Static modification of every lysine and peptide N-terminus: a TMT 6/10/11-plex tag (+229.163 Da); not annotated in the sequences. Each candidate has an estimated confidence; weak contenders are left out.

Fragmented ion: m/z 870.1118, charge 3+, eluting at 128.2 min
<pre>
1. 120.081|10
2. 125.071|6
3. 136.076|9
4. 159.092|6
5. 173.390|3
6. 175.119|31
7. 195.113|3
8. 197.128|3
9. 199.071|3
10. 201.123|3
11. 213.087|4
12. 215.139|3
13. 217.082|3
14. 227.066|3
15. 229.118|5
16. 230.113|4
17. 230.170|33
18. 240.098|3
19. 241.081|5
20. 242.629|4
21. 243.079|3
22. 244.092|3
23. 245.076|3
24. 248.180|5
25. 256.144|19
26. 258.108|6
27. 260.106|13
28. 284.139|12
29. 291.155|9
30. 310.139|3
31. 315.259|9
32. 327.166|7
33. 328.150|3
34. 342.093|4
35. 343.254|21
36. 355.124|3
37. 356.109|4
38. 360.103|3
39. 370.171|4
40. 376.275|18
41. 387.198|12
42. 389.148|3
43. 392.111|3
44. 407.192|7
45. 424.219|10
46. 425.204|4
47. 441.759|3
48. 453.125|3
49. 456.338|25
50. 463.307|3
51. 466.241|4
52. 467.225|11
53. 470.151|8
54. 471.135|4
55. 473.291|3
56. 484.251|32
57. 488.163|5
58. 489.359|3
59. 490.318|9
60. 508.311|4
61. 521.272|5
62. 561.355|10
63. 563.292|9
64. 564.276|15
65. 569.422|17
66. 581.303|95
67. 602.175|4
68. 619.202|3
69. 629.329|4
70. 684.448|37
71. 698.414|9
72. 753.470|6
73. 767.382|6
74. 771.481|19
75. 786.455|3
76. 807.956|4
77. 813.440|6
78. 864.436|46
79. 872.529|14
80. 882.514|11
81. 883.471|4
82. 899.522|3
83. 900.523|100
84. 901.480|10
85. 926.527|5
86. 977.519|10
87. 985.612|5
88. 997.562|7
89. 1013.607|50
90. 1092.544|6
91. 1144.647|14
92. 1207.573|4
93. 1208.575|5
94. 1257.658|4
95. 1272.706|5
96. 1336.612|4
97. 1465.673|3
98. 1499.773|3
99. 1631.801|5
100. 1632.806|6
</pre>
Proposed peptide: IIIDSEIMQEDDLPWPPPDR [very high]
Modified residues: only the fixed ones
Formula: C114[13C]4H183N26[15N]O37S
Calculated mass: 2607.3093 Da
Error: +1.6 ppm
Share of listed intensity explained: 78%
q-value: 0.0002
Protein: Protein mago nashi (mago, P49028)
Organism: Drosophila melanogaster
Order not fixed by the main ion series: P18-D19
Annotation: {"175.119": "y1", "387.198": "y3", "484.251": "y4", "242.629": "y4(2+)", "581.303": "y5", "291.155": "y5(2+)", "767.382": "y6", "864.436": "y7", "977.519": "y8", "1092.544": "y9", "1207.573": "y10", "1336.612": "y11", "343.254": "b1", "456.338": "b2", "569.422": "b3", "684.448": "b4", "771.481": "b5", "900.523": "b6", "1013.607": "b7", "1144.647": "b8", "1272.706": "b9", "1631.801": "b12", "370.171": "y3-17", "466.241": "y4-18", "467.225": "y4-17", "563.292": "y5-18", "564.276": "y5-17", "753.470": "b5-18", "882.514": "b6-18", "315.259": "a1", "872.529": "a6", "985.612": "a7", "195.113": "int PP", "199.071": "int SE-18", "201.123": "int ID-28", "213.087": "int PD", "217.082": "int SE", "227.066": "int ED-18", "229.118": "int ID", "230.113": "int QE-28", "240.098": "int QE-18", "245.076": "int ED", "256.144": "int PW-28", "258.108": "int QE", "260.106": "int MQ", "284.139": "int PW", "310.139": "int PPD", "342.093": "int EDD-18", "360.103": "int EDD", "389.148": "int MQE", "407.192": "int PPPD", "488.163": "int QEDD", "159.092": "imm W", "230.170": "whole tag", "1208.575": "y10 M+1", "1632.806": "b12 M+1"}

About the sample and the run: Sample source (organism): Drosophila melanogaster. Experimental condition: run type: fraction series; strain: w1118; material: thorax (skeletal muscle), male; mixed conditions: age 1 week and 8 weeks; fraction: 12. The peptides result from digestion with trypsin. Fragment spectra were generated by HCD and measured on Orbitrap Fusion.